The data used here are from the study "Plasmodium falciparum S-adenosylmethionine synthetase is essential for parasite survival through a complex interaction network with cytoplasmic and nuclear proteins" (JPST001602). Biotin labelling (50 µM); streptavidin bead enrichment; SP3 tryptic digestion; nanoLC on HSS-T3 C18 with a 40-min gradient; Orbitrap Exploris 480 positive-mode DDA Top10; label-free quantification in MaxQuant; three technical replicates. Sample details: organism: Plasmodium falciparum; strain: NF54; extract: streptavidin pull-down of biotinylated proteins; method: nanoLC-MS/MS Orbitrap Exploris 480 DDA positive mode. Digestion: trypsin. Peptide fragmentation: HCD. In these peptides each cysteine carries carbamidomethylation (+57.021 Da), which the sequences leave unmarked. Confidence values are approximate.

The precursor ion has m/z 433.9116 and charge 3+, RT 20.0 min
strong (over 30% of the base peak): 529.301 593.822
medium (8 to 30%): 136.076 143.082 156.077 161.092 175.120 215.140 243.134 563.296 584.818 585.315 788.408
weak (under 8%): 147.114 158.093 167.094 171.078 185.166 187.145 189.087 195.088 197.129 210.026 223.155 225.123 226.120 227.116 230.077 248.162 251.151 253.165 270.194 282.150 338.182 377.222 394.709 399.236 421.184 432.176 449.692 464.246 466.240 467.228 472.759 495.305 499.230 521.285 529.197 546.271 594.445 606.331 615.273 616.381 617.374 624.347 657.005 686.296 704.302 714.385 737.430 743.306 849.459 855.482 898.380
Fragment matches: 593.82 -> y9^2; 529.30 -> y8^2; 215.14 -> a2; 788.41 -> y6; 585.32 -> y9-NH3^2; 584.82 -> y9-H2O^2; 563.30 -> y4; 175.12 -> y1; 243.13 -> b2; 136.08 -> immonium Y; 472.76 -> y7^2; 226.12 -> PQ internal; 399.24 -> EIR internal; 464.25 -> y7-NH3^2; 270.19 -> IR internal; 394.71 -> y6^2; 495.31 -> IRPQ internal; 546.27 -> y4-NH3; 466.24 -> y3; 737.43 -> b6; 158.09 -> y1-NH3; 338.18 -> y2; 225.12 -> b2-H2O; 282.15 -> y4^2
Top hit: IEIRPQPQYR
Posterior probability: 0.99
Modified residues: none
Precursor error: +2.7 ppm
Observed mass: 1298.713 Da
Residues whose order the peaks leave open: P5-Q6